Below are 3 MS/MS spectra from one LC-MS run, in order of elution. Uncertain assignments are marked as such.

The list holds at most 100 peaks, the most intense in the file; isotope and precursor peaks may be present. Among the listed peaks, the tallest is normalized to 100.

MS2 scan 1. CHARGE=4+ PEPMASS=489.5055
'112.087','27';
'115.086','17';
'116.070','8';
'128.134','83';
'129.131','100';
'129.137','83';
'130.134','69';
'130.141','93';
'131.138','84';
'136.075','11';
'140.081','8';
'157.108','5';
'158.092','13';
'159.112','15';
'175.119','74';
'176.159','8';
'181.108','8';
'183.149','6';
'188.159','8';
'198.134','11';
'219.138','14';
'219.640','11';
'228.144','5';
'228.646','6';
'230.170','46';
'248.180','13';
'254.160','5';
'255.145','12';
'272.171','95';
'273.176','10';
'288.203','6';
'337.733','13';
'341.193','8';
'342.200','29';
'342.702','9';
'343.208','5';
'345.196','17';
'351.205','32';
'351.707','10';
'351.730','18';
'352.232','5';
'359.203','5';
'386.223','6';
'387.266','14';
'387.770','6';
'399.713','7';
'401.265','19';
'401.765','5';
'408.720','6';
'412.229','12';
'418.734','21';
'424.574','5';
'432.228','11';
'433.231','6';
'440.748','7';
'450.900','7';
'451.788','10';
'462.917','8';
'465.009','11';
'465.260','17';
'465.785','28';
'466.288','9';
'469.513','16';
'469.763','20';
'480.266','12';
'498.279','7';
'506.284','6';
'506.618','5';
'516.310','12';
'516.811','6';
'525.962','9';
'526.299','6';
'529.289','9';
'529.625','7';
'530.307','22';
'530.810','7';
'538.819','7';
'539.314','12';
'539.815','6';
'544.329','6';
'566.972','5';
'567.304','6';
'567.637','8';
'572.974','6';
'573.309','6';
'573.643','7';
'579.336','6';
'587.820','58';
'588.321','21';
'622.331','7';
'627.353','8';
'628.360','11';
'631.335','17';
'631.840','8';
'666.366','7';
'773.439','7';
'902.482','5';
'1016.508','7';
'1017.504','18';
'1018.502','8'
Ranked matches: {"[+229.1629]-DK[+229.1629]VEEN[+0.9840]S[+79.9663]VRSPR": "90%"}
Bond coverage: 9 of 11
Protein match: PHD finger protein 3 (PHF3, Q92576)
Peak assignments:
  175.119 y1
  272.171 y2
  359.203 y3
  345.196 b1
  351.730 b2++
  401.265 b3++
  465.785 b4++
  530.307 b5++
  587.820 b6++
  157.108 y1-H2O
  158.092 y1-NH3
  254.160 y2-H2O
  255.145 y2-NH3
  341.193 y3-H2O
  498.279 y4-NH3
  342.200 y6-H3PO4++
  399.713 y7-H3PO4++
  622.331 b7-H3PO4++
  465.009 precursor-H3PO4++++
  343.208 VRS internal
  112.087 imm. R-NH3
  230.170 intact tag
  128.134 tag reporter
  129.131 tag reporter
  129.137 tag reporter
  130.134 tag reporter
  130.141 tag reporter
  131.138 tag reporter
  273.176 y2 iso1
  342.702 y6-H3PO4++ iso1
  352.232 b2++ iso1
  401.765 b3++ iso1
  465.260 precursor-H3PO4++++ iso1
  466.288 b4++ iso1
  530.810 b5++ iso1
  588.321 b6++ iso1

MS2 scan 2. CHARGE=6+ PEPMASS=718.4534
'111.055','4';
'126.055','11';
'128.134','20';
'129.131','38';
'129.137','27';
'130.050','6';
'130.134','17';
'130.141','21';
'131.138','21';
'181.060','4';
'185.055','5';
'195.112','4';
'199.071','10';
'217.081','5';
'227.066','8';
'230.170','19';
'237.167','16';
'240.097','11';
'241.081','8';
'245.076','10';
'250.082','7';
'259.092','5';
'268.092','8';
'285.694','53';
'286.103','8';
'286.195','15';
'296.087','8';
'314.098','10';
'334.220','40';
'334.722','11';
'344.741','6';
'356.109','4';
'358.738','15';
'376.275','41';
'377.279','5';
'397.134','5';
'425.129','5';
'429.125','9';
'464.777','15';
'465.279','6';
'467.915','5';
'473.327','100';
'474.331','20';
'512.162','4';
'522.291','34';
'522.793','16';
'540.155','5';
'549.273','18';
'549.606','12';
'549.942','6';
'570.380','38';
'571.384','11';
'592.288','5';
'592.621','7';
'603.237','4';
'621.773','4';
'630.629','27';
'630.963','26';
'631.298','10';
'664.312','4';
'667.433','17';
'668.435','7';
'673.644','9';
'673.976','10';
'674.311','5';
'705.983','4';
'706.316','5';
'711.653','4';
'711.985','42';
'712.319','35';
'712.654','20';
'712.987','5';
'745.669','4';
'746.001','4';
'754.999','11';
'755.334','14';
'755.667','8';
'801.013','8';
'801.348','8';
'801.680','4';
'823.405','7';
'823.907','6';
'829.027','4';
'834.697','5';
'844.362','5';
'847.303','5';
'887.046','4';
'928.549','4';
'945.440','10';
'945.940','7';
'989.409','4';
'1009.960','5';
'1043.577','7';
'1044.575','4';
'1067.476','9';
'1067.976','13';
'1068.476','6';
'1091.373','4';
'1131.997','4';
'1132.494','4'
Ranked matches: {"[+229.1629]-K[+229.1629]EPDDSRDEDEDEDES[+79.9663]S[+79.9663]EEDS[+79.9663]EDEEPPPK[+229.1629]": "80%"}
Peak assignments:
  376.275 y1
  473.327 y2
  237.167 y2++
  570.380 y3
  285.694 y3++
  667.433 y4
  334.220 y4++
  358.738 b2++
  928.549 b4
  464.777 b4++
  1043.577 b5
  522.291 b5++
  467.915 b8+++
  823.405 b10++
  549.273 b10+++
  592.288 b11+++
  945.440 b12++
  630.629 b12+++
  1009.960 b13++
  673.644 b13+++
  1067.476 b14++
  711.985 b14+++
  1131.997 b15++
  754.999 b15+++
  195.112 PP internal
  217.081 DE-CO internal
  227.066 DE-H2O internal
  241.081 EE-H2O internal
  245.076 DE internal
  259.092 EE internal
  230.170 intact tag
  128.134 tag reporter
  129.131 tag reporter
  129.137 tag reporter
  130.134 tag reporter
  130.141 tag reporter
  131.138 tag reporter
  286.195 y3++ iso1
  334.722 y4++ iso1
  377.279 y1 iso1
  465.279 b4++ iso1
  474.331 y2 iso1
  522.793 b5++ iso1
  549.606 b10+++ iso1
  549.942 b10+++ iso2
  571.384 y3 iso1
  592.621 b11+++ iso1
  630.963 b12+++ iso1
  631.298 b12+++ iso2
  668.435 y4 iso1
  673.976 b13+++ iso1
  674.311 b13+++ iso2
  712.319 b14+++ iso1
  712.654 b14+++ iso2
  712.987 b14+++ iso3
  755.334 b15+++ iso1
  755.667 b15+++ iso2
  823.907 b10++ iso1
  945.940 b12++ iso1
  1044.575 b5 iso1
  1067.976 b14++ iso1
  1068.476 b14++ iso2
  1132.494 b15++ iso1

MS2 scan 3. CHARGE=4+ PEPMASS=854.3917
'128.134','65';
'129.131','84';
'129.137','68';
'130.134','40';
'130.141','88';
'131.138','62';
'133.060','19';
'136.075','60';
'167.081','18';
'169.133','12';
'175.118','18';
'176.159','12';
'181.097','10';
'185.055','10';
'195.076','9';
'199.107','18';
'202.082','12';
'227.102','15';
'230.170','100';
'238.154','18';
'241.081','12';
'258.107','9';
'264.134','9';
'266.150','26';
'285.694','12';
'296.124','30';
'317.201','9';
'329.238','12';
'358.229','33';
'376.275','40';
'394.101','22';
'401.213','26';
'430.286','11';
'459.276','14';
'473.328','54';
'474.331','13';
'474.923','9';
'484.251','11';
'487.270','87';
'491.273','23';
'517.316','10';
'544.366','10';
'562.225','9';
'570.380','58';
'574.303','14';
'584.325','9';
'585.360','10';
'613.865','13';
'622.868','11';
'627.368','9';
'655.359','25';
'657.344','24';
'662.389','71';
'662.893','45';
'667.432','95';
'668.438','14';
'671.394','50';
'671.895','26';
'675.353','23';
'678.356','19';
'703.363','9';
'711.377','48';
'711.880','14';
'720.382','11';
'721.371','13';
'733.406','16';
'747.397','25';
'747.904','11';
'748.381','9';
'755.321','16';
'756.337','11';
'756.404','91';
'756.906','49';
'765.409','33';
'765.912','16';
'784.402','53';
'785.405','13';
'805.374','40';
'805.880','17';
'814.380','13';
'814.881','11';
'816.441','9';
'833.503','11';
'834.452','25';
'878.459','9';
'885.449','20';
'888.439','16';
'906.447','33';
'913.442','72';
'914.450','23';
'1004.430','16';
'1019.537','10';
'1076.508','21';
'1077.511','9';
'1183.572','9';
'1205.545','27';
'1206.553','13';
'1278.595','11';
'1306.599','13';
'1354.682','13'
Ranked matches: {"[+229.1629]-QEPAEEYET[+79.9663]PES[+79.9663]PVPPARSPS[+79.9663]PPPK[+229.1629]": "55%", "[+229.1629]-QEPAEEYET[+79.9663]PES[+79.9663]PVPPARS[+79.9663]PSPPPK[+229.1629]": "30%", "[+229.1629]-QEPAEEYETPES[+79.9663]PVPPARS[+79.9663]PS[+79.9663]PPPK[+229.1629]": "10%"}
Protein match: Atrophin-1 (ATN1, P54259)
Peak assignments, assuming the first:
  376.275 y1
  473.328 y2
  570.380 y3
  285.694 y3++
  667.432 y4
  720.382 y11++
  358.229 b1
  487.270 b2
  584.325 b3
  655.359 b4
  784.402 b5
  913.442 b6
  1076.508 b7
  1205.545 b8
  833.503 y6-H3PO4
  622.868 y10-H3PO4++
  671.394 y11-H3PO4++
  711.377 y11-H2O++
  459.276 a2
  627.368 a4
  756.404 a5
  885.449 a6
  266.150 PPA internal
  394.101 PES[+79.9663] internal
  136.075 imm. Y
  230.170 intact tag
  128.134 tag reporter
  129.131 tag reporter
  129.137 tag reporter
  130.134 tag reporter
  130.141 tag reporter
  131.138 tag reporter
  474.331 y2 iso1
  668.438 y4 iso1
  671.895 y11-H3PO4++ iso1
  711.880 y11-H2O++ iso1
  785.405 b5 iso1
  914.450 b6 iso1
  1077.511 b7 iso1
  1206.553 b8 iso1

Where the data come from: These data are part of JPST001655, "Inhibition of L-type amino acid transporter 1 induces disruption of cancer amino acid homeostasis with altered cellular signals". Sampled organism(s): Homo sapiens. Tryptic phosphopeptides enriched by Fe(III)-IMAC, TMT 10-plex labeled, mixed, high pH C18 fractionated; nano LC-MS/MS on Q Exactive, MS2-based TMT quantitation. The sample: material: biliary tract cancer cells; strain: KKU-100; time: 30 min; extract: Fe(III)-IMAC phosphopeptide enrichment. Protease: trypsin. Data acquired on Q Exactive.